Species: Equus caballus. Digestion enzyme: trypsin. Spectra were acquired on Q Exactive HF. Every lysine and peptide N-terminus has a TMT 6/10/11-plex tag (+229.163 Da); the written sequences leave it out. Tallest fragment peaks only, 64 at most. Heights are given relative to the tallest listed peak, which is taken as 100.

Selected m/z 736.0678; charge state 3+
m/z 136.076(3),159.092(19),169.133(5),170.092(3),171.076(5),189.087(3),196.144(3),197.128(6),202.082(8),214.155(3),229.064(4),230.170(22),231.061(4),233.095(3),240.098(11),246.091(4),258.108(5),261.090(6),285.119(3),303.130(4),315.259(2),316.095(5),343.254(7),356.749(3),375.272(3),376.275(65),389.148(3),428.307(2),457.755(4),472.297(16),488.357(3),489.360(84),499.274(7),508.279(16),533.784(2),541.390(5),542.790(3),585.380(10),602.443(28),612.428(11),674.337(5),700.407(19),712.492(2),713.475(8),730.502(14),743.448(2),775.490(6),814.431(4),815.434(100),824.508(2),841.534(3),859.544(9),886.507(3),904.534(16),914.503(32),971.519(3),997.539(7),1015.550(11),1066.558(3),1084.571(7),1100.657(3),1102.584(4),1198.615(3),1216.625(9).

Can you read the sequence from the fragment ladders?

The precursor sits at m/z 736.0678 with charge 3+, so the neutral mass is 2205.182 Da.

y series, C-terminal residue first, counted from water plus a proton (19.018):
y1 376.275: +357.257 = K(+229.16)
y2 489.360: +113.085 = L/I
y3 602.443: +113.083 = L/I
y4 730.502: +128.059 = Q
y5 859.544: +129.042 = E
What is left from the last y ion to MH+: 1346.64 = an unresolved gap

The b ions, taken from the N-terminus, build up from a proton (1.007):
b1 343.254: +342.247 = L/I with the terminal +229.16
b2 472.297: +129.043 = E
b3 585.380: +113.083 = L/I
b4 700.407: +115.027 = D
b5 815.434: +115.027 = D
b6 914.503: +99.069 = V
b7 1015.550: +101.047 = T
b8 1102.584: +87.034 = S
b9 1216.625: +114.041 = N

b 1216.625 plus y 859.544 differs from the neutral mass plus two protons by 131.03 = M

The spectrum matches LELDDVTSNMEQIIK, whose calculated mass is 2205.197 Da. Telling L from I takes more than these masses.

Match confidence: firm
Annotated peaks:
171.08: int. TS-H2O
189.09: int. TS
202.08: int. SN
230.17: tag ion
231.06: int. DD
233.10: int. ME-CO
240.10: int. EQ-H2O
246.09: int. NM
258.11: int. EQ
261.09: int. ME
285.12: int. TSN-H2O
303.13: int. TSN
315.26: a1+
343.25: b1+
376.28: y1+
389.15: int. MEQ
472.30: b2+
489.36: y2+
585.38: b3+
602.44: y3+
700.41: b4+
712.49: y4-H2O+
713.48: y4-NH3+
730.50: y4+
815.43: b5+
841.53: y5-H2O+
859.54: y5+
886.51: a6+
914.50: b6+
997.54: b7-H2O+
1015.55: b7+
1084.57: b8-H2O+
1102.58: b8+
1198.62: b9-H2O+
1216.63: b9+